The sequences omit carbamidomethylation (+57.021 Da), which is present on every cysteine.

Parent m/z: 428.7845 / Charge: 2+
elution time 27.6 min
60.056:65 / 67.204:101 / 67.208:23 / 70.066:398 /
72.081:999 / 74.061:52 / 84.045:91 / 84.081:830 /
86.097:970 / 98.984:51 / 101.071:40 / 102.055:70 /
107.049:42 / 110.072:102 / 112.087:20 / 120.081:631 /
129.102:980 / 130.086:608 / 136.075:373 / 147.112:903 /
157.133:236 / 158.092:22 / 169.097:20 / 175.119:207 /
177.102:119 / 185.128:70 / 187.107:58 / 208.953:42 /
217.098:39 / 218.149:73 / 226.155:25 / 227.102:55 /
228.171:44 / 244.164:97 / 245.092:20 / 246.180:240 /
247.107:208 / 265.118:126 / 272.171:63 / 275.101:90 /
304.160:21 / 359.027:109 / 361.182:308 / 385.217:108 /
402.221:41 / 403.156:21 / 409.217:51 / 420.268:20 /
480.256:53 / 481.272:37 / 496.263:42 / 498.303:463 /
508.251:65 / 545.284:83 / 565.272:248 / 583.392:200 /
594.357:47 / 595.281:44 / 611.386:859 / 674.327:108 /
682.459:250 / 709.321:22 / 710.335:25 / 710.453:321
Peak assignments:
72.081: imm V
84.045: imm E-H2O
84.081: imm K-NH3
86.097: imm L/I
102.055: imm E
112.087: imm R-NH3
129.102: y1-H2O
130.086: y1-NH3
147.112: y1
228.171: y2-H2O
246.180: y2
385.217: b3
420.268: precursor-NH3^2+
481.272: b4-NH3
498.303: b4
583.392: a5
594.357: b5-NH3
611.386: b5
682.459: a6
710.453: b6
Interpretation: RVELLVK [0.90]
Modifications: none
Formula: C39H73N11O10
Calculated monoisotopic mass: 855.5542 Da
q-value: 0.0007
From protein: Glutamate/leucine/phenylalanine/valine dehydrogenase family protein (TGGT1_249390, S7W941)
Residues: 472-478
Precursor neutral mass: 855.554 Da
Residues the ladder does not order: R1-E3

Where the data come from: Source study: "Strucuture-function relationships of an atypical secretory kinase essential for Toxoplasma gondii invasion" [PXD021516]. Sample species: Toxoplasma gondii GT1. Toxoplasma gondii tachyzoites with the rhoptry kinase RON13 knocked down were compared with parental parasites. RON4 was immunoprecipitated and analysed by mass spectrometry to study the RON complex. The study aims to show how RON13 affects phosphorylation and invasion. The proteins had been digested by trypsin. What were the spectra measured on? Q Exactive Plus.